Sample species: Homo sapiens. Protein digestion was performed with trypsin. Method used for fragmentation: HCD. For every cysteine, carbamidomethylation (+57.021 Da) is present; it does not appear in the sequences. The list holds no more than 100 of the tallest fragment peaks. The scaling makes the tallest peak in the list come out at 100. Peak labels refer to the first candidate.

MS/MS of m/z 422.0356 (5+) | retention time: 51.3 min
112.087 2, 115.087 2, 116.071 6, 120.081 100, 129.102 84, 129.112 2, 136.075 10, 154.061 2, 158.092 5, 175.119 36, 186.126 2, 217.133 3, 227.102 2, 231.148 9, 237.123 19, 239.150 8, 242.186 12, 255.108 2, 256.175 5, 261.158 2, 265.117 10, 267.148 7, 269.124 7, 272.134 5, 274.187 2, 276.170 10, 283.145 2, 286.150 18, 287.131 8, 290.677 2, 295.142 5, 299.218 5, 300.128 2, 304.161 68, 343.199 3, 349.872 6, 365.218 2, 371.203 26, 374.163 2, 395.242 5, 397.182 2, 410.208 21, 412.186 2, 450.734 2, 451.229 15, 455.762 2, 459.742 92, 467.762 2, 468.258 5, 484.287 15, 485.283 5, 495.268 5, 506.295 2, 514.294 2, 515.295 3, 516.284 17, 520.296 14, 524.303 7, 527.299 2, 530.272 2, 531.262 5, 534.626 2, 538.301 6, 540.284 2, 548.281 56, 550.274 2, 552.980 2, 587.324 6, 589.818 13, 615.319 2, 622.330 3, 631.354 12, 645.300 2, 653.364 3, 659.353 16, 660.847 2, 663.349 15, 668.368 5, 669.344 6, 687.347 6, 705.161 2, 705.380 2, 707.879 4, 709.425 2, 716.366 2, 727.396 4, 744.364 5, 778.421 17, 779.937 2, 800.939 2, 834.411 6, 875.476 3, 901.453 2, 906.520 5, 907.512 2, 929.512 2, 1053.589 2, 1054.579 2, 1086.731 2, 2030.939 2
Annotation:
mz,ion
112.087,imm R-NH3
120.081,imm F
129.112,imm R
136.075,imm Y
158.092,y1-NH3
175.119,y1
237.123,internal TY-CO
242.186,b2
256.175,internal VR
261.158,b6+++
265.117,internal TY
267.148,internal FF-CO
272.134,internal RD
276.170,internal FK
286.150,y2-H2O
287.131,y2-NH3
295.142,internal FF
304.161,y2
371.203,internal VRD
410.208,y6++
412.186,internal TYF
450.734,y7-H2O++
451.229,y3
455.762,b7-H2O++
459.742,y7++
468.258,internal VRDP
484.287,internal IVRD
506.295,b4
516.284,y8++
520.296,b12+++
530.272,y4-H2O
538.301,b8++
540.284,internal KTYF
548.281,y4
589.818,y9++
622.330,y14+++
645.300,y5-H2O
653.364,b5
663.349,y10++
727.396,y11++
779.937,b12++
800.939,y12++
901.453,y7-NH3
Leading candidate: LKTYFKFFIVRDPFER
Conf.: almost certain
Other candidates: none found
Calculated monoisotopic mass: 2105.1462 Da; Backbone bonds with an ion: 12 of 15; Source protein: Carbohydrate sulfotransferase 10 (CHST10, O43529); Organism: Homo sapiens